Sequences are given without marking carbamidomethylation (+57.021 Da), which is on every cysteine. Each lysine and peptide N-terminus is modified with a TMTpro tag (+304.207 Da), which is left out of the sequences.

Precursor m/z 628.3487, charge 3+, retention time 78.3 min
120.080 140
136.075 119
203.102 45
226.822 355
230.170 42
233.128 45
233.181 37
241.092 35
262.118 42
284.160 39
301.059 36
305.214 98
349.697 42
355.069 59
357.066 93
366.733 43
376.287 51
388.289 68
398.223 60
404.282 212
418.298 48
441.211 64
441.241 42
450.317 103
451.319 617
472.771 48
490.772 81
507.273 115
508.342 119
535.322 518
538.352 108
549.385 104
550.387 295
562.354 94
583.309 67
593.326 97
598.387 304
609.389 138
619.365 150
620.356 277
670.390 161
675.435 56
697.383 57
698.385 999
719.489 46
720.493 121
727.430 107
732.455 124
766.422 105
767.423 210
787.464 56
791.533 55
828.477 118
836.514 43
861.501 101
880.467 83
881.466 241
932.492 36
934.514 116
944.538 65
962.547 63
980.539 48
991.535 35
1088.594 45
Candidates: {"VMYPPYTEFK": 0.99}
Formula: C78[13C]14H137N13[15N]4O22S | Bond coverage: 9 of 9 | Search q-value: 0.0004 | Organism: Bdellovibrio bacteriovorus | Precursor neutral mass: 1882.024 Da
Identified fragments: b3 = 698.39, y1 = 451.32, b2 = 535.32, y2 = 598.39, b1 = 404.28, a3 = 670.39, Imm-F = 120.08, Imm-Y = 136.08, y4 = 828.48, y3 = 727.43, cleaved tag = 305.21, y7²⁺ = 593.33, a1 = 376.29, y6 = 1088.59, y5 = 991.54
Probable second peptide in the scan: SDLFNVNAGIVK, charge 3, m/z 629.04; its peaks: b2 = 507.27, y2 = 550.39, b3 = 620.36, y4 = 720.49, b4 = 767.42, y5 = 791.53, b5 = 881.47, b6 = 980.54

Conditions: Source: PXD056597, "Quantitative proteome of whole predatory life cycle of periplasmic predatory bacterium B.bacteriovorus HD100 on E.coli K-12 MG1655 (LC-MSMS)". The sample was sourced from Bdellovibrio bacteriovorus HD100. Sample conditions: strain: HD100 and K-12 MG1655; material: cell pellet; genotype: wild type; medium: Ca/HEPES buffer. Digestion of the proteins employed trypsin. Instrument | Orbitrap Fusion Lumos.